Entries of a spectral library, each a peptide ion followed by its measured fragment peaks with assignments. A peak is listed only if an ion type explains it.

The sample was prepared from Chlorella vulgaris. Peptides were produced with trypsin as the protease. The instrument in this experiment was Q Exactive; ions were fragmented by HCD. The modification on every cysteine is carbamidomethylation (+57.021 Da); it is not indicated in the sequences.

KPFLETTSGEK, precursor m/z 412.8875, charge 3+
102.055 70 imm. E
120.081 56 imm. F
127.050 6 internal SG-H2O
129.102 93 y1-H2O
130.086 54 y1-NH3
145.061 11 internal SG
147.113 63 y1
159.076 6 internal GE-CO
171.076 5 internal TS-H2O
187.071 11 internal GE
189.087 7 internal TS
209.128 18 b2-NH3
217.133 42 internal PF-CO
226.155 32 b2
233.164 17 internal FL-CO
245.128 44 internal PF
258.144 24 y2-H2O
261.159 8 internal FL
276.155 14 y2
333.176 43 y3
355.212 28 b3-H2O
356.201 7 b3-NH3
358.213 23 internal PFL
373.223 35 b3
402.196 8 y4-H2O
420.208 100 y4
458.311 6 a4
486.307 55 b4
487.252 11 internal PFLE
503.246 6 y5-H2O
521.255 52 y5
536.765 8 b10-H2O 2+
615.349 37 b5
622.303 34 y6
698.389 12 b6-H2O
733.333 8 y7-H2O
846.421 7 y8-H2O
Est. probability: 99%

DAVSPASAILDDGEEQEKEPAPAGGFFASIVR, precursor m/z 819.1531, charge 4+
102.055 8 imm. E
120.081 100 imm. F
141.102 32 internal PA-CO
159.076 32 a2
169.097 36 internal PA
175.119 20 y1
187.071 59 b2
187.107 18 internal VS
226.119 9 internal PAG
238.118 8 internal SPA-H2O
240.134 10 internal APA
256.128 16 internal SPA
258.107 6 internal EQ
258.145 13 a3
283.140 7 internal PAGG
286.139 38 b3
327.166 19 internal PASA
355.160 8 b4-H2O
373.171 23 b4
387.272 7 y3
426.235 8 internal KEPA
440.252 15 internal PASAI
474.303 21 y4
545.340 46 y5
561.309 61 y11 2+
692.408 50 y6
699.328 11 b8
812.412 9 b9
839.482 10 y7
896.505 16 y8
953.520 57 y9
1024.558 31 y10
1121.610 45 y11
1231.605 9 y23 2+
1289.698 26 y13
Est. probability: 99%

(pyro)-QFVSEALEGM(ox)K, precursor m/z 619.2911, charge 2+
101.071 39 imm. Q
102.055 30 imm. E
120.081 100 imm. F
129.102 84 y1-H2O
130.086 29 y1-NH3
147.113 62 y1
231.113 35 a2
287.171 32 y3-CH4SO
288.119 35 internal SEA
330.180 19 a3
351.169 55 y3
358.176 32 b3
416.213 32 y4-CH4SO
427.197 37 b4-H2O
445.208 17 b4
480.210 33 y4
529.298 23 y5-CH4SO
556.242 15 b5-H2O
593.299 32 y5
600.334 55 y6-CH4SO
664.334 66 y6
729.373 18 y7-CH4SO
793.372 24 y7
816.410 57 y8-CH4SO
880.404 53 y8
Est. probability: 99%

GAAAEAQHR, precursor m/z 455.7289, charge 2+
101.072 68 a2
102.056 8 imm. E
110.072 13 imm. H
112.088 4 imm. R-NH3
115.087 33 internal AA-CO
129.066 88 b2
143.082 32 internal AA
158.093 2 y1-NH3
173.093 12 internal AE-CO
175.120 49 y1
183.077 2 internal AE-H2O
200.104 91 b3
201.088 14 internal AE
214.120 2 internal AAA
243.146 11 a4
256.141 7 y4 2+
271.141 12 b4
272.123 7 internal AAE
294.169 2 y2-H2O
295.153 9 y2-NH3
311.135 3 internal EAQ-H2O
311.658 13 y5-H2O 2+
312.182 20 y2
320.663 10 y5 2+
329.148 4 internal EAQ
356.181 33 y6 2+
382.173 2 b5-H2O
382.695 2 y7-H2O 2+
391.700 22 y7 2+
400.184 5 b5
423.212 6 y3-NH3
427.218 5 y8 2+
440.238 28 y3
471.224 2 b6
494.249 8 y4-NH3
511.275 91 y4
622.311 9 y5-H2O
623.298 11 y5-NH3
640.318 100 y5
694.327 9 y6-NH3
711.356 83 y6
765.363 5 y7-NH3
782.392 45 y7
Est. probability: 99%

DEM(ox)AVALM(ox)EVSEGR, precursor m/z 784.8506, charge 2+
102.055 100 imm. E
175.119 42 y1
232.140 22 y2
245.076 17 b2
374.099 16 b3-H2O
392.111 86 b3
448.214 30 y4
463.148 76 b4
759.358 29 y7-CH4SO
823.362 26 y7
872.448 30 y8-CH4SO
936.446 34 y8
943.485 94 y9-CH4SO
1007.480 74 y9
1042.548 25 y10-CH4SO
1106.544 21 y10
1113.579 10 y11-CH4SO
1177.581 22 y11
Est. probability: 99%